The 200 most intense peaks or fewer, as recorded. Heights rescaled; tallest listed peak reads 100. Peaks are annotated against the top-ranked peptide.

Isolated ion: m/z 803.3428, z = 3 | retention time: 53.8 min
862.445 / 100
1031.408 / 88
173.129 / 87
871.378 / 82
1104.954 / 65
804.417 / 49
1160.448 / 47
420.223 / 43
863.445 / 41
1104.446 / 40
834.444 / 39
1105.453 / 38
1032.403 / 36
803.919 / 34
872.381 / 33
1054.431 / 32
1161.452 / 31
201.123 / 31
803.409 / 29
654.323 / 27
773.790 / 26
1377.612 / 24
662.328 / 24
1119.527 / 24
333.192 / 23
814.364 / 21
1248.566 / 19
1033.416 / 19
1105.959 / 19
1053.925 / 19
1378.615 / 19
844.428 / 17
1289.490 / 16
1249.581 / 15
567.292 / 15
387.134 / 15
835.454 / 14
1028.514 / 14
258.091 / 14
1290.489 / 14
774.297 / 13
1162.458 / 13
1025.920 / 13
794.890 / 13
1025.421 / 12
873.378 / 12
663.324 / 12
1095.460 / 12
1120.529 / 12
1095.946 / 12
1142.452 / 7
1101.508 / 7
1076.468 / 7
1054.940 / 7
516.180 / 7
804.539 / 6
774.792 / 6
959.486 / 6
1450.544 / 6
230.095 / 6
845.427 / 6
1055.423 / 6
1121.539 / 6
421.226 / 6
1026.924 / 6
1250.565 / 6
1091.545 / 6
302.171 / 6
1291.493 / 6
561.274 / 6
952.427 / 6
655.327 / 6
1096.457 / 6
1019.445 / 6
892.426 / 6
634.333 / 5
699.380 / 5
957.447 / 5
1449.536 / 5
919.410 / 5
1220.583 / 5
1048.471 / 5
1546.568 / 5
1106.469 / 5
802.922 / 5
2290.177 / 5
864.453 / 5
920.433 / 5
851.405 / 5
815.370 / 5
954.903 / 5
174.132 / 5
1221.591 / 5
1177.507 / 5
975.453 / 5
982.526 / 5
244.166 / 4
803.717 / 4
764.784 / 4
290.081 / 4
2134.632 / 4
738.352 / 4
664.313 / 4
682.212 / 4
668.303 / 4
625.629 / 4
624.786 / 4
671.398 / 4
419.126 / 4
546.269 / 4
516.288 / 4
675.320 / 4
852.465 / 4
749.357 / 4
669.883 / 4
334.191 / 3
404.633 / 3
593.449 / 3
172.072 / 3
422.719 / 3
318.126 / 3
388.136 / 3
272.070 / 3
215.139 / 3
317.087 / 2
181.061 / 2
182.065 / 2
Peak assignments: 333.192 = y2 +WK, 420.223 = y3 +S, 567.292 = y4 +F, 654.323 = y5 +S, 814.364 = y6 +C(+57.02), 871.378 = y7 +G, 1031.408 = y8 +C(+57.02), 1160.448 = y9 +E, 1289.490 = y10 +E, 1449.536 = y11 +C(+57.02), 1546.568 = y12 +P, 773.790 = y12^2+, 1025.421 = y16^2+, 1053.925 = y17^2+ +G, 1104.446 = y18^2+ +T, 201.123 = b2 +SL, 302.171 = b3 +T, 699.380 = b7, 862.445 = b8 +Y, 959.486 = b9 +P, 1119.527 = b10 +C(+57.02), 1248.566 = b11 +E, 624.786 = b11^2+, 1377.612 = b12 +E, 1142.452 = y9-H2O, 764.784 = y12-H2O^2+, 1095.946 = y18-NH3^2+, 844.428 = b8-H2O, 422.719 = b8-H2O^2+, 1101.508 = b10-H2O, 173.129 = a2, 834.444 = a8, 215.139 = LT internal, 230.095 = PC(+57.02)-CO internal, 258.091 = PC(+57.02) internal, 272.070 = C(+57.02)E-H2O internal, 290.081 = C(+57.02)E internal, 387.134 = PC(+57.02)E internal, 419.126 = C(+57.02)EE internal, 516.180 = PC(+57.02)EE internal, 174.132 = a2 13C, 388.136 = PC(+57.02)E internal 13C, 421.226 = y3 13C, 655.327 = y5 13C, 774.297 = y12^2+ 13C, 774.792 = y12^2+ 13C2, 815.370 = y6 13C, 835.454 = a8 13C, 845.427 = b8-H2O 13C, 863.445 = b8 13C, 864.453 = b8 13C2, 872.381 = y7 13C, 873.378 = y7 13C2, 1025.920 = y16^2+ 13C, 1032.403 = y8 13C, 1054.431 = y17^2+ 13C, 1054.940 = y17^2+ 13C2, 1096.457 = y18-NH3^2+ 13C, 1104.954 = y18^2+ 13C, 1105.453 = y18^2+ 13C2, 1105.959 = y18^2+ 13C3, 1120.529 = b10 13C, 1121.539 = b10 13C2, 1161.452 = y9 13C, 1162.458 = y9 13C2, 1290.489 = y10 13C, 1291.493 = y10 13C2, 1378.615 = b12 13C, 1450.544 = y11 13C
Proposed peptide: SLTGPRSYPC(+57.02)EEC(+57.02)GC(+57.02)SFSWK (almost certain, 99%)
Chemical formula: C102H150N28O34S3; Error: +1.4 ppm; Intensity explained: 76%; Cleavages seen: 15 of 19; Species: Homo sapiens; Observed mass: 2407.007 Da

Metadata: In terms of species, the sample is from Homo sapiens. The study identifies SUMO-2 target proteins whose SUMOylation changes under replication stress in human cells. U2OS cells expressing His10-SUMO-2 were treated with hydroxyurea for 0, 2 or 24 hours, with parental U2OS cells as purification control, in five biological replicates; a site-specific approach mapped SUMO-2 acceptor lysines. Experimental condition: strain: U2OS; treatment: hydroxyurea; time: 24 h; extract: His10-SUMO-2 conjugate purification (denaturing). Cleavage enzyme: trypsin. Ion dissociation was performed by HCD.